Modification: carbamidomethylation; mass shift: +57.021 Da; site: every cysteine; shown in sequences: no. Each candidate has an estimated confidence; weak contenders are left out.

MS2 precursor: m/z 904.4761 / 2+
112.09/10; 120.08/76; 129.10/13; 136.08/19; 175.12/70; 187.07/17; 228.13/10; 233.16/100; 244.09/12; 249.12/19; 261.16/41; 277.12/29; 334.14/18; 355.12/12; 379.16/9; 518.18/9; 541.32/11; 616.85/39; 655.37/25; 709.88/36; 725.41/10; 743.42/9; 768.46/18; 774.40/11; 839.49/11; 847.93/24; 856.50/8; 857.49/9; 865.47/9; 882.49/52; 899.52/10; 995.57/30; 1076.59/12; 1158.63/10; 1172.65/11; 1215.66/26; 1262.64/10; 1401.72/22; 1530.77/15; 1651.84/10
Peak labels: 175.12: y1 +R, 899.52: y7, 616.85: y10++ +GYI, 709.88: y12++ +GE, 774.40: y13++ +E, 847.93: y14++ +F, 261.16: b2 +IF, 541.32: y4-NH3, 655.37: y5-NH3, 882.49: y7-NH3, 995.57: y8-NH3, 1158.63: y9-NH3, 1215.66: y10-NH3, 1401.72: y12-NH3, 1530.77: y13-NH3, 233.16: a2, 187.07: internal-EG, 228.13: internal-IN, 244.09: internal-GEG, 249.12: internal-FE-CO, 277.12: internal-FE, 334.14: internal-FEG, 112.09: immonium R-NH3, 120.08: immonium F, 136.08: immonium Y
Proposed sequence: IFEGEGYINLNQVRR
Conf.: good
Other contenders: none
PTMs: none; Chemical formula: C80H126N24O24; Calculated monoisotopic mass: 1806.9377 Da; Explained intensity: 82%; Neutral mass: 1806.938 Da; Residues the ladder does not order: G4-E5, G6-I8, N9-R14

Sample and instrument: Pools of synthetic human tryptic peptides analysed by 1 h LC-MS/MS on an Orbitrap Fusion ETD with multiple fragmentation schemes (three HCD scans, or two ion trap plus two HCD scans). Conditions of this sample: run type: standard. Which fragmentation method? HCD. No biological sample was used; the peptides were synthesised.